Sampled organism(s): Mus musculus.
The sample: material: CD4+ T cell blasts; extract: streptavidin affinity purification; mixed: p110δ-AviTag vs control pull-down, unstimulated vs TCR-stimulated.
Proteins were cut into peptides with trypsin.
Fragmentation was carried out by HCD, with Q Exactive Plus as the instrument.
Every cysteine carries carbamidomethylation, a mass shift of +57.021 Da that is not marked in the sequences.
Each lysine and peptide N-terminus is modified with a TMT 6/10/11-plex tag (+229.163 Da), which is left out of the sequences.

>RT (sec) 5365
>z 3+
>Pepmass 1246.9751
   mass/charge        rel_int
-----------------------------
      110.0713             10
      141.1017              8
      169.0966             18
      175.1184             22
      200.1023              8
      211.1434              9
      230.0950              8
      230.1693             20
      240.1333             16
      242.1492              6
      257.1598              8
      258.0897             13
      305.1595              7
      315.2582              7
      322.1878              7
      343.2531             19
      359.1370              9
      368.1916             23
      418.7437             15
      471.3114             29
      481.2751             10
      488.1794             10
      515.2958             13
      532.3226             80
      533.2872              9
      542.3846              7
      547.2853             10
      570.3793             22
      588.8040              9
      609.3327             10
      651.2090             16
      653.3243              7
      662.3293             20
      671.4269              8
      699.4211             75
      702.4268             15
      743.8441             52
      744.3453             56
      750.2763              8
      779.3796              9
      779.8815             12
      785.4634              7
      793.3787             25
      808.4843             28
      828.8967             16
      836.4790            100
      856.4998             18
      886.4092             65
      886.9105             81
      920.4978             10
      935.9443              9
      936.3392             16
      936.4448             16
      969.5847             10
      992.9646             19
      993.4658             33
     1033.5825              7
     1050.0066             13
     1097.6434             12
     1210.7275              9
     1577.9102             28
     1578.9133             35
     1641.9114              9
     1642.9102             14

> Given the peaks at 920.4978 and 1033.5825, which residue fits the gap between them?
The gap equals 113.0847 and corresponds to leucine or isoleucine (L/I), which has a residue mass of 113.0841.

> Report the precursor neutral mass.
Subtract 1.00728 from the m/z and multiply the result by 3: 3737.903 Da.

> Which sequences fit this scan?
LQVEHPCTEM[Dioxidation]VADVNLPAAQLQIAM[Oxidation]GIPLFR (90%)

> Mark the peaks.
* 836.48 = b5
* 886.91 = b13^2+i
* 532.32 = y4
* 699.42 = b4
* 886.41 = b13^2
* 744.35 = b10^2+i
* 743.84 = b10^2
* 1578.91 = y15-CH4SO+i
* 993.47 = b15^2+i
* 471.31 = b2
* 808.48 = a5
* 1577.91 = y15-CH4SO
* 793.38 = b11^2
* 368.19 = internal PAAQ
* 175.12 = y1
* 570.38 = b3
* 662.33 = b9^2
* 230.17 = cleaved tag
* 992.96 = b15^2
* 343.25 = b1
* 856.50 = y8-CH4SO
* 169.10 = internal PA
* 936.44 = b14^2+i
* 240.13 = internal PAA
* 651.21 = internal PCTEM[Dioxidation]
* 828.90 = b12^2
* 418.74 = b5^2
* 702.43 = y6
* 1642.91 = y15+i
* 515.30 = y4-NH3
* 258.09 = internal PC
* 1097.64 = y10-CH4SO
* 969.58 = y9-CH4SO
* 488.18 = internal PCTE
* 609.33 = internal PAAQLQ
* 481.28 = internal PAAQL
* 110.07 = H immonium
* 920.50 = y8
* 547.29 = b7^2
* 1210.73 = y11-CH4SO
* 935.94 = b14^2
* 588.80 = b8-H2O^2
* 211.14 = internal LP
* 1641.91 = y15
* 359.14 = internal PCT
* 200.10 = internal AQ
* 141.10 = internal PA-CO
* 671.43 = a4
* 230.10 = internal PC-CO
* 750.28 = internal PCTEM[Dioxidation]V
* 785.46 = y7-CH4SO
* 653.32 = b9-H2O^2
* 315.26 = a1
* 1033.58 = y9
* 542.38 = a3
* 322.19 = y2
* 305.16 = y2-NH3
* 242.15 = internal QL

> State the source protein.
Acetyl-CoA carboxylase 1 (Acaca, Q5SWU9), residues 441 to 471.

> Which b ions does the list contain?
b1, b2, b3, b4, b5, b7, b9, b10, b11, b12, b13, b14 and b15.

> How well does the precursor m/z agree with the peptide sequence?
Since the calculated m/z is 1246.9788, the error works out to -3.0 ppm.